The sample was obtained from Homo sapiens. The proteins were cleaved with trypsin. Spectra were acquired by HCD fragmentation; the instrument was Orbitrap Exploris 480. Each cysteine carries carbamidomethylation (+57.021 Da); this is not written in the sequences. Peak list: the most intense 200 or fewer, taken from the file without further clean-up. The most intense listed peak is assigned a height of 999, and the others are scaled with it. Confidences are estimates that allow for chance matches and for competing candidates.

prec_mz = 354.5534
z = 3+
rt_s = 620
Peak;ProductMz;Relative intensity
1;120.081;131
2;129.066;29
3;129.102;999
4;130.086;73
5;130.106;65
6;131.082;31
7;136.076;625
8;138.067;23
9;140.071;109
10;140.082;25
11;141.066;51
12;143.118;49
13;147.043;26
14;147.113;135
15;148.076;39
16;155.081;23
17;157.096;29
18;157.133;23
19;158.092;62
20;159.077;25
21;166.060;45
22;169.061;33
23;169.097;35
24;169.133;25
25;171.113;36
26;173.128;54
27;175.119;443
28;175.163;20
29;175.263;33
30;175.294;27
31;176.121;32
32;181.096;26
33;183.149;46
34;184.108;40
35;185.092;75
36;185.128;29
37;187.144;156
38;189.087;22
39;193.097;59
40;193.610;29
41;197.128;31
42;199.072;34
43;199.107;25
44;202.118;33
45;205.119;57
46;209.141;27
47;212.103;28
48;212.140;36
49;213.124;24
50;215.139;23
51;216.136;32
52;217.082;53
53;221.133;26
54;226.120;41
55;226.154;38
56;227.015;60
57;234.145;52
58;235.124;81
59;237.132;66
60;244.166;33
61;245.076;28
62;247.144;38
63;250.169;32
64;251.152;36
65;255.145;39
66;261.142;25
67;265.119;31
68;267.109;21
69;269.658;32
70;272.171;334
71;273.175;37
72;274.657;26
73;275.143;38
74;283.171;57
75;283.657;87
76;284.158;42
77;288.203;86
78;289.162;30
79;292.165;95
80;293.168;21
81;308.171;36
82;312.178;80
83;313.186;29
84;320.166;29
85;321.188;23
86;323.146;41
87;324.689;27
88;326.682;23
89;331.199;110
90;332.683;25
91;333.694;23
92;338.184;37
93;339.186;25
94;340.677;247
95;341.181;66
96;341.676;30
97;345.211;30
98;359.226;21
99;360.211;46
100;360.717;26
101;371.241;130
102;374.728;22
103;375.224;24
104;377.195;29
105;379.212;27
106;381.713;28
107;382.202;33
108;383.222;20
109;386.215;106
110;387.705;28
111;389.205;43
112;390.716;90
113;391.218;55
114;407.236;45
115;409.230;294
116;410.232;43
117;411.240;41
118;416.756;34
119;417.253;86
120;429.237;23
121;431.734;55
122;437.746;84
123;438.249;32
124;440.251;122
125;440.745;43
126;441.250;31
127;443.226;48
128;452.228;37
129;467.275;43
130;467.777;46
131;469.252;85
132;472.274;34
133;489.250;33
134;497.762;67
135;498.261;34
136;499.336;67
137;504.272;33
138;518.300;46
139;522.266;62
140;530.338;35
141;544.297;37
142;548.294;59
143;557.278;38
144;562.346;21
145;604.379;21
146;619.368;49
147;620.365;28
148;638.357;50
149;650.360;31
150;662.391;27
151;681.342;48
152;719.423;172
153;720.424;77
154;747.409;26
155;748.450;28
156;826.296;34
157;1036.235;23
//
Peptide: KTIGYKVPR (almost certain, 99%)
Intensity explained: 24%
Cleavages seen: 8 of 8
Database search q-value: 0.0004
Precursor neutral mass: 1060.638 Da
Order not shown by the fragments: none
Peak annotations: {"136.08": "imm. Y", "158.09": "y1-NH3+", "175.12": "y1+", "212.14": "b2-H2O+", "213.12": "b2-NH3+", "250.17": "y4++", "255.15": "y2-NH3+", "272.17": "y2+", "273.18": "y2+ 13C", "360.21": "y6++", "371.24": "y3+", "383.22": "b4-NH3+", "416.76": "y7++", "467.28": "y8++", "467.78": "y8++ 13C", "499.34": "y4+", "662.39": "y5+", "719.42": "y6+", "720.42": "y6+ 13C"}